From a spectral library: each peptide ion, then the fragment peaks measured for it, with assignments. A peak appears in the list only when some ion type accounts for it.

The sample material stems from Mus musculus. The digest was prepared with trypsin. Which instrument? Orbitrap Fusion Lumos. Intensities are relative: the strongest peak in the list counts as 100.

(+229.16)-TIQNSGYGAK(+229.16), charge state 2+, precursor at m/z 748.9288
136.0760 <6%> <Y immonium>
230.1707 <100%> <tag ion>
303.2237 <25%> <a1>
331.2187 <65%> <b1>
376.2768 <33%> <y1>
416.3079 <17%> <a2>
426.2922 <7%> <b2-H2O>
444.3027 <33%> <b2>
447.3138 <12%> <y2>
504.3355 <30%> <y3>
544.3665 <9%> <a3>
572.3616 <25%> <b3>
658.4097 <8%> <a4>
667.3989 <11%> <y4>
686.4046 <17%> <b4>
724.4203 <18%> <y5>
740.4165 <7%> <parent-NH3^2+>
745.4417 <7%> <a5>
773.4371 <9%> <b5>
811.4522 <18%> <y6>
830.4581 <13%> <b6>
925.4956 <19%> <y7>
965.5261 <9%> <a7>
993.5200 <9%> <b7>
1036.5282 <7%> <y8-NH3>
1050.5427 <10%> <b8>
1053.5531 <9%> <y8>
1121.5802 <6%> <b9>
1166.6361 <9%> <y9>
Estimated probability: 0.99